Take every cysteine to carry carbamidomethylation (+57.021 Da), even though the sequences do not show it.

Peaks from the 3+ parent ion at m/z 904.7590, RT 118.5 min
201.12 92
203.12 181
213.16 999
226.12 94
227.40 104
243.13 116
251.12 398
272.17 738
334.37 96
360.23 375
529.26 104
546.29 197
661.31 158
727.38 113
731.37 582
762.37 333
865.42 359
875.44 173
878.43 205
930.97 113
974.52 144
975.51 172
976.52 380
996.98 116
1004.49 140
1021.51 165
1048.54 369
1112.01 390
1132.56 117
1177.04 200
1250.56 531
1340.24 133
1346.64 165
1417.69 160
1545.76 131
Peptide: VIFMDDMDSLKADVQELTDQGVDK
Reliability: very high, 99%
Also possible: n/a
Mass error: -4.4 ppm
Matched intensity: 46%
Bond coverage: 12 of 23
Identified fragments: 201.12 -> SL internal, 213.16 -> b2, 243.13 -> EL internal, 360.23 -> b3, 529.26 -> y5-NH3, 546.29 -> y5, 661.31 -> y6, 762.37 -> y7, 875.44 -> y8, 930.97 -> y17^2, 1004.49 -> y9, 1132.56 -> y10, 1177.04 -> y21^2, 1250.56 -> y22^2, 1346.64 -> y12, 1417.69 -> y13, 1545.76 -> y14

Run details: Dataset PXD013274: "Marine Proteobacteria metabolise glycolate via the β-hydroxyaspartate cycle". Taxonomy: Paracoccus denitrificans PD1222. Sample conditions: strain: PD1222; material: cells; time: mid-exponential phase; extract: SDS lysate, tryptic peptides (SP3). Proteins were cut into peptides with trypsin. The instrument in this experiment was Q Exactive.